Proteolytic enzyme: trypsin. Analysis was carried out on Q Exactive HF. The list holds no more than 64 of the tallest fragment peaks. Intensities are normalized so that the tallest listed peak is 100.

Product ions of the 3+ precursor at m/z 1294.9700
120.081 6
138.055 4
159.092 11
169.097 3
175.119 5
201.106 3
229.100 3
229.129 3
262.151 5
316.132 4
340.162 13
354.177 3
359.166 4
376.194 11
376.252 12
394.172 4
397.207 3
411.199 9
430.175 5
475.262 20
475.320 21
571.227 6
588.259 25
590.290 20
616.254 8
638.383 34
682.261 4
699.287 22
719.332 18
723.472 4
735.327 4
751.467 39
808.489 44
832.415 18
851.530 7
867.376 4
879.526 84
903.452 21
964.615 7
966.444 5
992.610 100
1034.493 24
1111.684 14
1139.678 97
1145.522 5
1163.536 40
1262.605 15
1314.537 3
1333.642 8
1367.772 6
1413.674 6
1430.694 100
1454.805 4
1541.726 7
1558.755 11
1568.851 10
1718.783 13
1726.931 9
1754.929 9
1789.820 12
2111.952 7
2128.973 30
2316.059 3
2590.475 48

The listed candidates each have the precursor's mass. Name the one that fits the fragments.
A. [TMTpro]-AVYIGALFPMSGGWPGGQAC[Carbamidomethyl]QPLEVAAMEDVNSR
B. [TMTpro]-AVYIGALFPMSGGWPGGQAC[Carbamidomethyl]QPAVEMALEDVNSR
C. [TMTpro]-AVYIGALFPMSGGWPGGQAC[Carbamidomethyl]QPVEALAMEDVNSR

B

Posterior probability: 0.99
Peak assignments: b7+ 992.61; y13+ 1430.69; b8+ 1139.68; b6+ 879.53; b5+ 808.49; y10+ 1163.54; b4+ 751.47; b3+ 638.38; y20+ 2128.97; y9+ 1034.49; b2+ 475.32; y8+ 903.45; y4+ 475.26; y5+ 590.29; y7+ 832.42; y6+ 719.33; y11+ 1262.61; a8+ 1111.68; PGGQ internal 340.16; y15+ 1718.78; b1+ 376.25; y16+ 1789.82; immonium W 159.09; y3+ 376.19; y14+ 1558.76; b13+ 1568.85; b14+ 1754.93; a14+ 1726.93; PGGQA internal 411.20; y12+ 1333.64; PMSGGW internal 616.25; y14-NH3+ 1541.73; y20-NH3+ 2111.95; a6+ 851.53; a7+ 964.62; y13-NH3+ 1413.67; b10+ 1367.77; immonium F 120.08; PGGQAC[Carbamidomethyl] internal 571.23; y1+ 175.12; y2+ 262.15; y10-H2O+ 1145.52; PMSGG internal 430.18; PMS internal 316.13; a4+ 723.47; y3-NH3+ 359.17; b11+ 1454.81; y4-H2O++ 229.13; PA internal 169.10; PM internal 229.10; PAVE internal 397.21; PM-CO internal 201.11